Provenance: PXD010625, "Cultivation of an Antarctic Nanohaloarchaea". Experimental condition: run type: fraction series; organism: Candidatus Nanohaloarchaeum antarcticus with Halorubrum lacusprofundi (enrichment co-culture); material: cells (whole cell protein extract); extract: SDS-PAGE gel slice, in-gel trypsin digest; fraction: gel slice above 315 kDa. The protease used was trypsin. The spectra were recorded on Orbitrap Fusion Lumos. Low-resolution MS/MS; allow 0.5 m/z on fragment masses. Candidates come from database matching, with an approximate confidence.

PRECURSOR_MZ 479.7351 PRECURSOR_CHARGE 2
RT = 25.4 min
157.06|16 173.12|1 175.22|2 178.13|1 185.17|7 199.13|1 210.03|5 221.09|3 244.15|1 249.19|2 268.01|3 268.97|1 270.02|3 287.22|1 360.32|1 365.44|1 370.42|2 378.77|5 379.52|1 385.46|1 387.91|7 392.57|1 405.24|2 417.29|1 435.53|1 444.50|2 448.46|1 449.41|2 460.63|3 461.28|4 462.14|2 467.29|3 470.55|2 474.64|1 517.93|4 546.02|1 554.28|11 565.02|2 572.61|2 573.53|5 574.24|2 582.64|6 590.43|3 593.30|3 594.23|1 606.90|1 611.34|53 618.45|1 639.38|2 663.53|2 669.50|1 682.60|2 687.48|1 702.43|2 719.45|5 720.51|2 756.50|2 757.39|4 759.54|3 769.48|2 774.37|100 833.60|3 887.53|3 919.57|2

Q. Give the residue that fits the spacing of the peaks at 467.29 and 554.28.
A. The step is 86.99; serine (S) has residue mass 87.03 and matches it.

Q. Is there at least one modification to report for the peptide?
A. No, none to report.

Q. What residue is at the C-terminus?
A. That is arginine (R).

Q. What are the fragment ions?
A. 467.29 y3 +YER, 554.28 y4 +S, 611.34 y5 +G, 774.37 y6 +Y, 387.91 y6^2+, 887.53 y7 +L, 185.17 b2 +AL, 593.30 y5-H2O, 757.39 y6-NH3, 157.06 y1-H2O or a2, 594.23 y5-H2O 13C

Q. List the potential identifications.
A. ALYGSYER
Confidence in the match: 99%